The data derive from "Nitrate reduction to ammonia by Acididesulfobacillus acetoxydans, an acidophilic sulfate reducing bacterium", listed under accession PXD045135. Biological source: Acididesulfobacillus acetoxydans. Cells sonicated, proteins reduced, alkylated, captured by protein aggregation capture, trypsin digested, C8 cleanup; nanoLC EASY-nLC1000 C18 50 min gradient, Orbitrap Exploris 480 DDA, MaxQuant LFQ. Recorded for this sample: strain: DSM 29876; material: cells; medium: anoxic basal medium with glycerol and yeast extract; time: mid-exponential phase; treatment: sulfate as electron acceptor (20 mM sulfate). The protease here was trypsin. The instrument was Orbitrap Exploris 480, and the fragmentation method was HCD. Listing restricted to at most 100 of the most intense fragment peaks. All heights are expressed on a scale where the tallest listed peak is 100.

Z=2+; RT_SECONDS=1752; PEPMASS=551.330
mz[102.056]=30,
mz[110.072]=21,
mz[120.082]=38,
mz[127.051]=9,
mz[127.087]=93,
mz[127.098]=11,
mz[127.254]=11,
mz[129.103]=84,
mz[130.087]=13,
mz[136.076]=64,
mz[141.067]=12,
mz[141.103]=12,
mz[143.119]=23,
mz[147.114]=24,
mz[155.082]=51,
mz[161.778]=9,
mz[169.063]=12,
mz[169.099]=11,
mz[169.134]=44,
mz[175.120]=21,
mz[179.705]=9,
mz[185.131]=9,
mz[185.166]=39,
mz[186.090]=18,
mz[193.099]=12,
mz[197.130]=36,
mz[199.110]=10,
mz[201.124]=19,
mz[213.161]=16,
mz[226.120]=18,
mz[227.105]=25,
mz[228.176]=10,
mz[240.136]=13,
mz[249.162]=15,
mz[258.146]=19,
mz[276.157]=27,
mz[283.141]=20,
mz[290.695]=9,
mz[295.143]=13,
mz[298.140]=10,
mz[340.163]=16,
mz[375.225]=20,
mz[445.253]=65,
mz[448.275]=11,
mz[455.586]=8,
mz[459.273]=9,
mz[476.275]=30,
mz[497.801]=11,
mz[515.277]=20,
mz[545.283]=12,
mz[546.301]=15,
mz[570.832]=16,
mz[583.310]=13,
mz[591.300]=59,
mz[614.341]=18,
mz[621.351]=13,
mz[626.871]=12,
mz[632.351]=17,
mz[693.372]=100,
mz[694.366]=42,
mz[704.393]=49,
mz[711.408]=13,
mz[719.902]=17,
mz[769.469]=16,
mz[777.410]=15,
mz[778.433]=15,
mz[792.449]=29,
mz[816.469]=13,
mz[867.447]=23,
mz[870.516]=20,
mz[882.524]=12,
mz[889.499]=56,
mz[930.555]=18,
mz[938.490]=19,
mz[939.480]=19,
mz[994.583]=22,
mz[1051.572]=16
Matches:
1) VLPVFSNIGR, 99%
Share of listed intensity explained: 22%; Cleavages seen: 7 of 9; Measured neutral mass: 1100.645 Da; Stretches of unproven order: V1-L2, N7-I8
Fragment assignments: [(175.120, "y1"), (459.273, "y4"), (546.301, "y5"), (693.372, "y6"), (792.449, "y7"), (889.499, "y8"), (445.253, "y8(2+)"), (213.161, "b2"), (870.516, "b8"), (185.166, "a2"), (120.082, "F immonium")]
Apparently also in the isolation window: GPANPEVKEKVLAYLDTVEK (4+, m/z 550.81): y1 147.114, b2 155.082, b3 226.120, y2 276.157, b4 340.163, y3 375.225, y4 476.275, y5 591.300, y6 704.393, y8 938.490, y9 1051.572